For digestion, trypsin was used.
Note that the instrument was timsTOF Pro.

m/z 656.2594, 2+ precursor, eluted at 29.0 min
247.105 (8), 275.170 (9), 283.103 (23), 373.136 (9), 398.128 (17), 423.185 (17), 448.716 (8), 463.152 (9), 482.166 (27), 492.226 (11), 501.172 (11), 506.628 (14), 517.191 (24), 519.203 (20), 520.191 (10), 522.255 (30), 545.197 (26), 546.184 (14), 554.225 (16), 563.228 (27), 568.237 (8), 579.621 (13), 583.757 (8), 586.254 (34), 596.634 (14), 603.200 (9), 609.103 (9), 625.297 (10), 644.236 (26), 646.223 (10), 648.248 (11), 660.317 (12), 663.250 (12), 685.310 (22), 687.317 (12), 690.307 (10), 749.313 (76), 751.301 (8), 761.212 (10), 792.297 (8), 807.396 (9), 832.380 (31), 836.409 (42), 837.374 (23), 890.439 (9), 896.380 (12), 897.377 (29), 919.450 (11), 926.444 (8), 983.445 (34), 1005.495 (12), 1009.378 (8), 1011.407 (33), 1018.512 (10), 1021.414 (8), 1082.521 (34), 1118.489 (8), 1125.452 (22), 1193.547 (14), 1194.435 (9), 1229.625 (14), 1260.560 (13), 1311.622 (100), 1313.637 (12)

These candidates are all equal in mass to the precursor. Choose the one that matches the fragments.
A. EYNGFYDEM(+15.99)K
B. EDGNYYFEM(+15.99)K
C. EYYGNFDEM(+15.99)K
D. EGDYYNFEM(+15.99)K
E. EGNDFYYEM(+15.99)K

Answer: E
Match counts for b and y ions: 1 for A, 2 for B, 1 for C, 3 for D and 7 for E.

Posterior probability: 99%
Assignments: b(3)-H2O = 283.103; b(4)-H2O = 398.128; y(3) = 423.185; y(4)-CH4SO = 522.255; b(5)-H2O = 545.197; b(5)-NH3 = 546.184; y(8)-H2O²⁺ = 554.225; y(8)²⁺ = 563.228; y(4)-H2O = 568.237; y(4) = 586.254; y(5)-CH4SO = 685.310; y(5) = 749.313; y(6)-CH4SO = 832.380; y(6) = 896.380; y(7) = 1011.407; y(8) = 1125.452